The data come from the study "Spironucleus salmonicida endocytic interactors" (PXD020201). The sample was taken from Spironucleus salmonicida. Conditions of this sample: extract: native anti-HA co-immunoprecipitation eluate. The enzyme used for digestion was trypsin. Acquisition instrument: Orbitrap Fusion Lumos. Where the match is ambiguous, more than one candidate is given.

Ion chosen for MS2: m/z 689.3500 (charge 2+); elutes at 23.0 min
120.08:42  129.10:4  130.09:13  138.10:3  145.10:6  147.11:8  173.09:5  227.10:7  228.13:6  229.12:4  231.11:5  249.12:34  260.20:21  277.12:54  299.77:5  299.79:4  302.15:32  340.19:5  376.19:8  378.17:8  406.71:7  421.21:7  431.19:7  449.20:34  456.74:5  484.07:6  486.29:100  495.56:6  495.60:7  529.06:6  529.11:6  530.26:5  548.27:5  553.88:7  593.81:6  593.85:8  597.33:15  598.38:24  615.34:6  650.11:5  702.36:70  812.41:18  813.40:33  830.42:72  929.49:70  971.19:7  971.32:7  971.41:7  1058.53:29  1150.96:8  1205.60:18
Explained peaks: 147.11: y1 +K | 260.20: y2 +I | 486.29: y4 +PE | 615.34: y5 +E | 702.36: y6 +S | 830.42: y7 +Q | 929.49: y8 +V | 1058.53: y9 +E | 1205.60: y10 +F | 173.09: b2 +AT | 449.20: b4 +FE | 548.27: b5 +V | 129.10: y1-H2O | 130.09: y1-NH3 | 597.33: y5-H2O | 812.41: y7-H2O | 813.40: y7-NH3 | 406.71: y7-H2O 2+ | 302.15: b3-H2O | 431.19: b4-H2O | 530.26: b5-H2O | 145.10: a2 | 421.21: a4 | 227.10: internal-EP | 228.13: internal-VQ | 229.12: internal-EV | 231.11: internal-TF-H2O | 249.12: internal-TF | 277.12: internal-FE | 340.19: internal-PEI | 376.19: internal-FEV | 378.17: internal-TFE | 120.08: imm. F
Top hit: ATFEVQSEPEIK
P(correct): 0.99
Precursor error: +2.2 ppm
Source protein: Ankyrin repeat-containing protein (SS50377_14322, V6LPW4)
Protein positions: 61-72
Species: Spironucleus salmonicida
Neutral mass: 1376.685 Da